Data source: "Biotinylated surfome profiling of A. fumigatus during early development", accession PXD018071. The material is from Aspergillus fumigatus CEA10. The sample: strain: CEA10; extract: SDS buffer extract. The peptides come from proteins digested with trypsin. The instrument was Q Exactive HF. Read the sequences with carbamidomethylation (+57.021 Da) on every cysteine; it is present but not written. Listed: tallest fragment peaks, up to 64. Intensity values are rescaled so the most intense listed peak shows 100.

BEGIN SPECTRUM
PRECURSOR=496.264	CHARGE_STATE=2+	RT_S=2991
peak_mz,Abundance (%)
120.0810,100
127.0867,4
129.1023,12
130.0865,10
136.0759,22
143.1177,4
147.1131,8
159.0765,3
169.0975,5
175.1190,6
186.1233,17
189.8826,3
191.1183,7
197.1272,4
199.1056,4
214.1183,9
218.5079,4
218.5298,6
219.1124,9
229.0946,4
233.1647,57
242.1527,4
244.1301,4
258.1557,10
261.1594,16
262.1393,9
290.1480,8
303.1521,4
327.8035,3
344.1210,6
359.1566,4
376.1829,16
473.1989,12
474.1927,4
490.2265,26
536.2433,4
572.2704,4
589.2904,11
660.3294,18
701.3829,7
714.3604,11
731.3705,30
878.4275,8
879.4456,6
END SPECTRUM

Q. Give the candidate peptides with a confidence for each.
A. IFAAVNNDK (almost certain, 99%)

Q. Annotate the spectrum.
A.
147.1131  y1
262.1393  y2
376.1829  y3
490.2265  y4
589.2904  y5
660.3294  y6
731.3705  y7
878.4275  y8
261.1594  b2
129.1023  y1-18
130.0865  y1-17
244.1301  y2-18
359.1566  y3-17
473.1989  y4-17
572.2704  y5-17
233.1647  a2
186.1233  internal-VN-28
191.1183  internal-FA-28
214.1183  internal-VN
219.1124  internal-FA
229.0946  internal-NN
290.1480  internal-FAA
344.1210  internal-NND
120.0810  immonium F